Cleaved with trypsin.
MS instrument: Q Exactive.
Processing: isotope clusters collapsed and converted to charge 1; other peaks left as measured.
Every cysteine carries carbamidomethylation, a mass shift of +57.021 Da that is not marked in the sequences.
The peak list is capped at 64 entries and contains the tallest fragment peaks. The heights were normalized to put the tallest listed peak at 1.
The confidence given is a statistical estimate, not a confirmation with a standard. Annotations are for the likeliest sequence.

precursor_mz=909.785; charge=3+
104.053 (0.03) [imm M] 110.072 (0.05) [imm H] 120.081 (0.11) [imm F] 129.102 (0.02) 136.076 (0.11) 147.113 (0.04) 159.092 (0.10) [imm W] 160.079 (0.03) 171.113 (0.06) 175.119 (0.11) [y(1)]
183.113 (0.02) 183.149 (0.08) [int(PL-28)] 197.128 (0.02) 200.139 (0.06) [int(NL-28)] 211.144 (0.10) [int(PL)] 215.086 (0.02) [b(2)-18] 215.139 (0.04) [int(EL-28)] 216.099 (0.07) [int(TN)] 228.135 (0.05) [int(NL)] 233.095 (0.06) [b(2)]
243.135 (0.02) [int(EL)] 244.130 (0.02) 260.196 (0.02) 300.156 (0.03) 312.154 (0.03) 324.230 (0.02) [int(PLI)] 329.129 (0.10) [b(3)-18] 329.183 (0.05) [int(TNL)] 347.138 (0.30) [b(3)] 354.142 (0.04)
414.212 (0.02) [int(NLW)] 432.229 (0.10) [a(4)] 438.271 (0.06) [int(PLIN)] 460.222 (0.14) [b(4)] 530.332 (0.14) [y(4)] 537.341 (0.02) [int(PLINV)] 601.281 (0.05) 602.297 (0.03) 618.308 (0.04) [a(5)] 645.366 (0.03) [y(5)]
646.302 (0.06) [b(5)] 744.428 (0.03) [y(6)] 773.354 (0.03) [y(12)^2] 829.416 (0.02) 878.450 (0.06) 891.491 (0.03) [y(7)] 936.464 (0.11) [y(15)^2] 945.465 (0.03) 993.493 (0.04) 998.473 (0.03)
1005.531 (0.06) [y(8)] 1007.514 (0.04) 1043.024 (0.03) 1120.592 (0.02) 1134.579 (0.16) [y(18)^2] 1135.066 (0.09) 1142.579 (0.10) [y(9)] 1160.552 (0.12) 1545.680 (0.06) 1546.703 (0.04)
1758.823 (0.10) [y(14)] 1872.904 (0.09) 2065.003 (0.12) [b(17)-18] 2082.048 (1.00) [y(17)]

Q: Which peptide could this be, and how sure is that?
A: MTNLWPLINVCDQHNFVDELIR 99%

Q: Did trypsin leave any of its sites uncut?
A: Missed sites: 0.

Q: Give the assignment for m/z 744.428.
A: The peak at m/z 744.428 comes from y(6), that is, the last 6 residues (VDELIR), charge 1+.

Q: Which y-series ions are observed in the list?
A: y1, y4, y5, y6, y7, y8, y9, y12, y14, y15, y17 and y18.